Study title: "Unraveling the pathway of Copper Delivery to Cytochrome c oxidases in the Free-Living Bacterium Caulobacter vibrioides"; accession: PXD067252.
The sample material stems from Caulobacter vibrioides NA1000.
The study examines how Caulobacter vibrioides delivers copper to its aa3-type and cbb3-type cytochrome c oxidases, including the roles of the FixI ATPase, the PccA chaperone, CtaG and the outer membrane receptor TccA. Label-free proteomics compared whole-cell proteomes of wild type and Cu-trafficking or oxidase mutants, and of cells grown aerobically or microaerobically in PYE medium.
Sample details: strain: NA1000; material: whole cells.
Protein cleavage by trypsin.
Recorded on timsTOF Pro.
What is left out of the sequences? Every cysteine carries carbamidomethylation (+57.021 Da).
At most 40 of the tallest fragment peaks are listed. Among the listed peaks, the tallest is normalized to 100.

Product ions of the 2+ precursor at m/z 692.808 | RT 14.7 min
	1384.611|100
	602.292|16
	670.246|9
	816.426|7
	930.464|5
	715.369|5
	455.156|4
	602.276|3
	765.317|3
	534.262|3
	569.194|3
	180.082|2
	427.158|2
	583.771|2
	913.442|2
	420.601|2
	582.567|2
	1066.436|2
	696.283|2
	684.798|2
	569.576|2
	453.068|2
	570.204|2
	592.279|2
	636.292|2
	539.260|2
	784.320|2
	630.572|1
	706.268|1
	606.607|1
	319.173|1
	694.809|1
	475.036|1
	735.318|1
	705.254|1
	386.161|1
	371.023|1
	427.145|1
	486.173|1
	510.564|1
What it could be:
  SDDHNTIPADGSR, probability 99%
Modifications: none
Cleavages seen: 6 of 12
Taxon: Caulobacter vibrioides
Neutral mass: 1383.601 Da
Peak annotations:
	1384.611|100 = parent
	602.292|16 = y6
	670.246|9 = b6
	816.426|7 = y8
	930.464|5 = y9
	715.369|5 = y7
	455.156|4 = b4
	602.276|3 = ?
	765.317|3 = b7-H2O
	534.262|3 = y10^2
	569.194|3 = b5
	180.082|2 = ?
	427.158|2 = a4
	583.771|2 = ?
	913.442|2 = y9-NH3
	420.601|2 = ?
	582.567|2 = ?
	1066.436|2 = b10
	696.283|2 = ?
	684.798|2 = ?
	569.576|2 = ?
	453.068|2 = ?
	570.204|2 = ?
	592.279|2 = ?
	636.292|2 = ?
	539.260|2 = ?
	784.320|2 = ?
	630.572|1 = ?
	706.268|1 = ?
	606.607|1 = ?
	319.173|1 = y3
	694.809|1 = ?
	475.036|1 = ?
	735.318|1 = ?
	705.254|1 = ?
	386.161|1 = ?
	371.023|1 = ?
	427.145|1 = ?
	486.173|1 = ?
	510.564|1 = ?